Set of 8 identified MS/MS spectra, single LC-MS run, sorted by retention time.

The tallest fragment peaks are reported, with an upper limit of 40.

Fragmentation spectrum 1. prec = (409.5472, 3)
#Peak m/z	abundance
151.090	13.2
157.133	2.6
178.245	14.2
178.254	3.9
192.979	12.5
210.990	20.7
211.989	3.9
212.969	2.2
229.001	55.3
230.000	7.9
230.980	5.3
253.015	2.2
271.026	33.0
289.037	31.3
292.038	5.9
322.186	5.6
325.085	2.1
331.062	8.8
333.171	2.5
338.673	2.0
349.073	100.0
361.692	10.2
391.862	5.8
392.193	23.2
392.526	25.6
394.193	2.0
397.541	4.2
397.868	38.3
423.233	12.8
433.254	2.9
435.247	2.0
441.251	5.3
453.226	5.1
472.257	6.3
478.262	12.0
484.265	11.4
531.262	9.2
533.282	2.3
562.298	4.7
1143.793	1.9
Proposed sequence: RYLENQTFR (0.90)
Modified residues: none | Elemental formula: C54H83N17O16 | Calculated mass: 1225.6204 Da | Share of listed intensity explained: 8% | From protein: Kinesin-like protein KIF2A (KIF2A, O00139) | Position in protein: 267-275 | Taxon: Homo sapiens
Interpreted peaks: 322.186 (y2) | 333.171 (y5 2+) | 338.673 (b5 2+) | 394.193 (b6-NH3 2+) | 423.233 (y3) | 433.254 (b3) | 453.226 (b7 2+) | 533.282 (y4-H2O) | 562.298 (b4)

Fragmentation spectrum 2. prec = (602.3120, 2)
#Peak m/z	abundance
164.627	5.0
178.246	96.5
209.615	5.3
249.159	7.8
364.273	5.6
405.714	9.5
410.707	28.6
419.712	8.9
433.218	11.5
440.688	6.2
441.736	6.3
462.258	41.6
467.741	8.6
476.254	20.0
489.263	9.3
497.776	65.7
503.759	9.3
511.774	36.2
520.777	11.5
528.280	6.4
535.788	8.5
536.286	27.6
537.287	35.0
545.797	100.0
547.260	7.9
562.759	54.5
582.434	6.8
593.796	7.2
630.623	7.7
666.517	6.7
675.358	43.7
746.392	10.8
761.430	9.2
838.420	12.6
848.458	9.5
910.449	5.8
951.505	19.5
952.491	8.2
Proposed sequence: REFNKYLAY (0.99)
Modified residues: none | Elemental formula: C57H82N14O15 | Calculated mass: 1202.6084 Da | Share of listed intensity explained: 26% | From protein: Lysine-specific demethylase 4C (KDM4C, Q9H3R0) | Position in protein: 27-35 | Taxon: Homo sapiens
Interpreted peaks: 410.707 (b6-H2O 2+) | 419.712 (b6 2+) | 433.218 (b3) | 467.741 (b7-NH3 2+) | 476.254 (b7 2+) | 511.774 (b8 2+) | 547.260 (b4) | 593.796 (precursor-NH3 2+) | 675.358 (b5) | 838.420 (b6) | 951.505 (b7)

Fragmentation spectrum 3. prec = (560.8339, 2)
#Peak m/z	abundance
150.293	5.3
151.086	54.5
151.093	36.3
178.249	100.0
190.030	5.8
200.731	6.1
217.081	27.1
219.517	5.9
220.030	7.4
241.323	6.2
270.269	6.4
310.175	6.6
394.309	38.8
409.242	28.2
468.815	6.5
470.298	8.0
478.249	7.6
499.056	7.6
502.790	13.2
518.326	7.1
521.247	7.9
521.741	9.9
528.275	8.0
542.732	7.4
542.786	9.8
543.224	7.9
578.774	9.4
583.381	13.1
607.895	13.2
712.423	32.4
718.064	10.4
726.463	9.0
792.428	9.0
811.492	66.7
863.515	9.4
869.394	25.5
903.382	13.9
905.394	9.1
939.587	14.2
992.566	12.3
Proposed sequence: KEVLLEVKY (0.99)
Modified residues: none | Elemental formula: C53H89N11O15 | Calculated mass: 1119.6540 Da | Share of listed intensity explained: 28% | From protein: Beta-1-syntrophin (SNTB1, Q13884) | Position in protein: 185-193 | Taxon: Homo sapiens
Interpreted peaks: 310.175 (y2) | 409.242 (y3) | 470.298 (b4) | 583.381 (b5) | 712.423 (b6) | 811.492 (b7) | 863.515 (y7) | 939.587 (b8) | 992.566 (y8)

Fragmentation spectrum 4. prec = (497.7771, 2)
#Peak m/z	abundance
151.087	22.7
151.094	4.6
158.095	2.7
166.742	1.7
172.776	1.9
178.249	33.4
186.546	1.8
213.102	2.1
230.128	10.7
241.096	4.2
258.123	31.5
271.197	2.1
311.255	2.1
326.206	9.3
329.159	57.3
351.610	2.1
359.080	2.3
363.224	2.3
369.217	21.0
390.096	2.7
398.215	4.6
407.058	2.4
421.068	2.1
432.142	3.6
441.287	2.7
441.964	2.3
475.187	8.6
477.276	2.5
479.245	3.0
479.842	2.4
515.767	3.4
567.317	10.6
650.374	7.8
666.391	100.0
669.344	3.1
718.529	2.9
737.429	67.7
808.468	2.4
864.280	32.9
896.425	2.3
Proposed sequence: AWAVVKSPH (0.90)
Modified residues: none | Elemental formula: C47H71N13O11 | Calculated mass: 993.5396 Da | Share of listed intensity explained: 62% | From protein: Leucine-rich repeat-containing protein 70 (LRRC70, Q7Z2Q7) | Position in protein: 414-422 | Taxon: Homo sapiens
Interpreted peaks: 230.128 (a2) | 258.123 (b2) | 329.159 (b3) | 369.217 (y7 2+) | 567.317 (y5) | 666.391 (y6) | 737.429 (y7)

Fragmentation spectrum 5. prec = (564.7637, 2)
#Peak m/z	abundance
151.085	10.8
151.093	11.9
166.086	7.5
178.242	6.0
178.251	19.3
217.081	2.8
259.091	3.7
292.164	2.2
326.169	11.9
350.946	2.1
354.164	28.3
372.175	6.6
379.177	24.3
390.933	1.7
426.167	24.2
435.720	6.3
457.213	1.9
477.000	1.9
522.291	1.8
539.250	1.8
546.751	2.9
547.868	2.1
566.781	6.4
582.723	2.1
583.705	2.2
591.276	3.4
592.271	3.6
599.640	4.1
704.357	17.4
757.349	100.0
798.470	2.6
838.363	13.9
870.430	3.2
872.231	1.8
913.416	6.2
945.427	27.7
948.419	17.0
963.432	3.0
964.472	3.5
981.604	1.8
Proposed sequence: EEIPVHEEF (0.90)
Modified residues: none | Elemental formula: C51H73N11O18 | Calculated mass: 1127.5135 Da | Share of listed intensity explained: 53% | From protein: Lipid droplet-associated hydrolase (LDAH, Q9H6V9) | Position in protein: 7-15 | Taxon: Homo sapiens
Interpreted peaks: 166.086 (y1) | 259.091 (b2) | 354.164 (b3-H2O) | 372.175 (b3) | 379.177 (y6 2+) | 435.720 (y7 2+) | 592.271 (internal PVHEE) | 757.349 (y6) | 870.430 (y7) | 945.427 (b8-H2O) | 963.432 (b8)
Apparently also in the isolation window: KYPSDLPYM[Oxidation] [z=2] - 292.164 (b2) | 426.167 (y3) | 539.250 (y4) | 591.276 (b5) | 704.357 (b6) | 838.363 (y7) | 964.472 (b8)

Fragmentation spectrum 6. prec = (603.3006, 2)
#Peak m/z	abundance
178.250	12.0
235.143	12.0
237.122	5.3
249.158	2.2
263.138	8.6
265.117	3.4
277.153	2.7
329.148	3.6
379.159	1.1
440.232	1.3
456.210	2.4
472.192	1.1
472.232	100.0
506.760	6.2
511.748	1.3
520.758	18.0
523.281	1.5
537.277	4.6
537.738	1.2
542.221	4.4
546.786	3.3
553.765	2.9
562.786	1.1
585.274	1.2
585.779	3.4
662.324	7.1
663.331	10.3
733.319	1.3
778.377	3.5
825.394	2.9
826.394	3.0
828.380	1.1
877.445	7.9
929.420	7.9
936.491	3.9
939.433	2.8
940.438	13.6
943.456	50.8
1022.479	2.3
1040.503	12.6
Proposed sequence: VYPLM[Oxidation]KEYF (0.99)
Modified residues: oxidation on M5 | Elemental formula: C59H84N10O15S | Calculated mass: 1204.5838 Da | Share of listed intensity explained: 67% | From protein: Tuftelin-interacting protein 11 (TFIP11, Q9UBB9) | Position in protein: 428-436 | Taxon: Homo sapiens
Interpreted peaks: 235.143 (a2) | 263.138 (b2) | 329.148 (y2) | 440.232 (y7-CH4SO 2+) | 472.232 (y7 2+) | 511.748 (b8-H2O 2+) | 520.758 (b8 2+) | 553.765 (y8 2+) | 733.319 (y5) | 778.377 (internal PLM[Oxidation]KEY) | 877.445 (b7) | 943.456 (y7) | 1040.503 (b8)
Apparently also in the isolation window: TYNYPVHYF [z=2] - 265.117 (b2) | 379.159 (b3) | 542.221 (b4) | 662.324 (y5) | 825.394 (y6) | 939.433 (y7)

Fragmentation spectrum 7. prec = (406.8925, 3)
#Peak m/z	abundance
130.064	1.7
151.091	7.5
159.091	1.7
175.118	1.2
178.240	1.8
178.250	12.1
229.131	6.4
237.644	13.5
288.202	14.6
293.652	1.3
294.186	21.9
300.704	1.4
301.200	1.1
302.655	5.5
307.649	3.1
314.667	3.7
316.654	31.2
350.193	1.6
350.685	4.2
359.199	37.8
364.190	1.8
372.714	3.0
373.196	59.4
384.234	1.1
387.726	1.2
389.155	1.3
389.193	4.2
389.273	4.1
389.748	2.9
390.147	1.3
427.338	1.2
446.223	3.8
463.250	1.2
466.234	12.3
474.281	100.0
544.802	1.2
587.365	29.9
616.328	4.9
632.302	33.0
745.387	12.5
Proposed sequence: KTDTWLWLR (0.99)
Modified residues: none | Elemental formula: C58H87N15O14 | Calculated mass: 1217.6557 Da | Share of listed intensity explained: 76% | From protein: Integrator complex subunit 10 (INTS10, Q9NVR2) | Position in protein: 441-449 | Taxon: Homo sapiens
Interpreted peaks: 159.091 (imm W) | 175.118 (y1) | 229.131 (y3-NH3 2+) | 237.644 (y3 2+) | 288.202 (y2) | 294.186 (y4 2+) | 307.649 (b5-H2O 2+) | 316.654 (b5 2+) | 364.190 (b6-H2O 2+) | 373.196 (b6 2+) | 446.223 (b4) | 466.234 (b7 2+) | 474.281 (y3) | 587.365 (y4) | 632.302 (b5) | 745.387 (b6)

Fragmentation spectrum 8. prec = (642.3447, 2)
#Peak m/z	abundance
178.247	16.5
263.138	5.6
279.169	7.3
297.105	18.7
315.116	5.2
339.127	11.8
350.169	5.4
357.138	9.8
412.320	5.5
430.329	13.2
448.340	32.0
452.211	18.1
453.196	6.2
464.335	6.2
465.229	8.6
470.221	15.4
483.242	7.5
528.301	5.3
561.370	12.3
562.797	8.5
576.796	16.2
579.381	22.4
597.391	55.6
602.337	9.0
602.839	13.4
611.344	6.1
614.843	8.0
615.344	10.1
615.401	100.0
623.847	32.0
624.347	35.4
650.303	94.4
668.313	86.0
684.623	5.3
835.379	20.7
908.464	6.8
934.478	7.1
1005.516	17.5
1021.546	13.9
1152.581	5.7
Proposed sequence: VYIYRYFFL (0.90)
Modified residues: none | Elemental formula: C68H90N12O13 | Calculated mass: 1282.6750 Da | Share of listed intensity explained: 9% | From protein: Integral membrane protein 2C (ITM2C, Q9NQX7) | Position in protein: 77-85 | Taxon: Homo sapiens
Interpreted peaks: 263.138 (b2) | 279.169 (y2) | 576.796 (b8 2+) | 908.464 (y6) | 1005.516 (b7) | 1021.546 (y7) | 1152.581 (b8)

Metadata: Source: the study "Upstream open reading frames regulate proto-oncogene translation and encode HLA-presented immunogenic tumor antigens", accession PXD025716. Organism(s): Homo sapiens. Experimental condition: material: CD34-enriched hematopoietic progenitor cells from mobilized blood; clinical group: benign (no hematological malignancy); extract: HLA class I peptides (W6/32 immunoaffinity); method: nano-LC-MS/MS, Orbitrap Fusion Lumos, CID, positive. Prep note: protease digestion skipped. The fragmentation method was CID.